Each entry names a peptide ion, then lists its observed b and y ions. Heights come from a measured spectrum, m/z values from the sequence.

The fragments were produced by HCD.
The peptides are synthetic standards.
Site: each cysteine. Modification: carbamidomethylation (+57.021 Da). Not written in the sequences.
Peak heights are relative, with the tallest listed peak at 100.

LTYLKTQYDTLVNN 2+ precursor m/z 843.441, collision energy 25
133.061 = 14 (y1)
215.139 = 15 (b2)
247.104 = 100 (y2)
346.172 = 29 (y3)
378.202 = 13 (b3)
459.256 = 5 (y4)
491.286 = 9 (b4)
560.304 = 2 (y5)
563.793 = 5 (b9^2+)
614.316 = 31 (b10^2+)
619.381 = 8 (b5)
670.858 = 9 (b11^2+)
675.331 = 2 (y6)
720.429 = 8 (b6)
736.375 = 1 (y12^2+)
777.414 = 2 (b13^2+)
838.394 = 3 (y7)
848.488 = 10 (b7)
1011.551 = 11 (b8)
1126.578 = 18 (b9)
1195.595 = 6 (y10)
1227.626 = 26 (b10)
1308.679 = 4 (y11)
1340.710 = 32 (b11)
1439.778 = 24 (b12)
1471.743 = 3 (y12)

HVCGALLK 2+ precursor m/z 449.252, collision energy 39
147.113 = 100 (y1)
227.597 = 2 (b4^2+)
237.135 = 65 (b2)
260.197 = 27 (y2)
373.281 = 6 (y3)
397.165 = 5 (b3)
454.187 = 22 (b4)
501.340 = 2 (y5)
525.224 = 75 (b5)
638.308 = 29 (b6)
661.370 = 11 (y6)
760.439 = 6 (y7)

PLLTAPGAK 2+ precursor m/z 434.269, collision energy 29
147.113 = 7 (y1)
211.144 = 56 (b2)
275.171 = 2 (y3)
324.228 = 10 (b3)
372.224 = 44 (y4)
443.261 = 12 (y5)
496.313 = 2 (b5)
544.309 = 40 (y6)
650.387 = 2 (b7)
657.393 = 100 (y7)
721.424 = 1 (b8)
770.477 = 41 (y8)

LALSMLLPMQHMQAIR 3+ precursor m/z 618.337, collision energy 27
175.119 = 5 (y1)
185.128 = 36 (b2)
298.213 = 7 (b3)
359.240 = 1 (y3)
385.245 = 4 (b4)
442.232 = 1 (y7^2+)
487.299 = 2 (y4)
516.285 = 6 (b5)
556.279 = 100 (y9^2+)
612.821 = 54 (y10^2+)
629.369 = 5 (b6)
669.363 = 29 (y11^2+)
734.883 = 28 (y12^2+)
755.398 = 9 (y6)
778.399 = 58 (y13^2+)
783.404 = 1 (b14^2+)
834.941 = 30 (y14^2+)
870.460 = 9 (y15^2+)
883.457 = 5 (y7)
1111.550 = 46 (y9)
1224.634 = 5 (y10)

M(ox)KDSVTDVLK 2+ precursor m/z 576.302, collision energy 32
147.113 = 44 (y1)
260.197 = 34 (y2)
276.138 = 22 (b2)
359.265 = 24 (y3)
391.165 = 15 (b3)
397.173 = 13 (b7^2+)
446.708 = 2 (b8^2+)
474.292 = 9 (y4)
478.197 = 3 (b4)
502.785 = 11 (y9^2+)
575.340 = 22 (y5)
577.265 = 6 (b5)
674.408 = 11 (y6)
678.313 = 3 (b6)
761.440 = 42 (y7)
793.340 = 25 (b7)
876.467 = 100 (y8)
892.408 = 21 (b8)
1004.562 = 14 (y9)
1005.492 = 11 (b9)

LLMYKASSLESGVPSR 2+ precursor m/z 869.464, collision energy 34
175.119 = 26 (y1)
227.175 = 66 (b2)
358.216 = 19 (b3)
359.204 = 31 (y3)
602.326 = 33 (y6)
609.328 = 7 (y12^2+)
690.859 = 7 (y13^2+)
720.411 = 10 (b6)
731.368 = 20 (y7)
756.380 = 7 (y14^2+)
844.452 = 12 (y8)
931.484 = 21 (y9)
1018.516 = 48 (y10)
1089.553 = 100 (y11)
1217.648 = 44 (y12)
1380.712 = 22 (y13)
1511.752 = 7 (y14)

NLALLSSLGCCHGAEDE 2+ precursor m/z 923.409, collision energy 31
148.060 = 3 (y1)
228.134 = 86 (b2)
263.087 = 2 (y2)
299.171 = 100 (b3)
412.255 = 36 (b4)
525.340 = 10 (b5)
612.372 = 4 (b6)
657.247 = 21 (y6)
817.278 = 9 (y7)
977.309 = 11 (y8)
1034.330 = 48 (y9)
1147.414 = 17 (y10)
1234.446 = 25 (y11)
1321.478 = 57 (y12)
1434.562 = 37 (y13)
1454.688 = 2 (b14)
1547.646 = 15 (y14)
1618.684 = 12 (y15)

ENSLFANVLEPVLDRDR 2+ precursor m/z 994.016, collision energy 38
175.119 = 100 (y1)
244.093 = 61 (b2)
290.146 = 27 (y2)
331.125 = 88 (b3)
444.209 = 21 (b4)
446.247 = 26 (y3)
500.265 = 8 (y8^2+)
591.277 = 7 (b5)
662.314 = 7 (b6)
698.881 = 5 (y12^2+)
772.415 = 8 (y13^2+)
828.957 = 5 (y14^2+)
870.479 = 30 (y7)
875.426 = 6 (b8)
929.495 = 8 (y16^2+)
1325.717 = 7 (y11)
1396.754 = 8 (y12)